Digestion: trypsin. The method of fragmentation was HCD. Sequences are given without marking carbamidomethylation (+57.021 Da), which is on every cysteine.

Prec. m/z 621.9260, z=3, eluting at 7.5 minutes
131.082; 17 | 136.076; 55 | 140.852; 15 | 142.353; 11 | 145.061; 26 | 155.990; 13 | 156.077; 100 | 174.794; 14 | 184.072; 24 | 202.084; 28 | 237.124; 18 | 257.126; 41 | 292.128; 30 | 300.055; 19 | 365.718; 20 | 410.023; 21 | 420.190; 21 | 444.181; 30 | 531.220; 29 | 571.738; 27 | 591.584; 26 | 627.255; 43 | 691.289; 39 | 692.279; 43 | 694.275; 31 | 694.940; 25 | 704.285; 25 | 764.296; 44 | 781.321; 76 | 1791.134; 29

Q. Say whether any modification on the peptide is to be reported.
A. No modifications to list.

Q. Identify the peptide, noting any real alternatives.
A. GSGTYQQSHHSYSSSNH, probability 0.99

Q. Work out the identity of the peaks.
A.
m/z 136.076: imm Y
m/z 145.061: b2
m/z 156.077: y1
m/z 184.072: b3-H2O
m/z 202.084: b3
m/z 257.126: QQ internal
m/z 292.128: YQ internal
m/z 420.190: YQQ internal
m/z 444.181: y4
m/z 531.220: y5
m/z 571.738: y10++
m/z 627.255: y11-NH3++
m/z 691.289: y12-NH3++
m/z 694.275: y6
m/z 764.296: y7-NH3
m/z 781.321: y7

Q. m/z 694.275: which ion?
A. Peak m/z 694.275 -> y6: the last 6 residues (YSSSNH), charge 1+.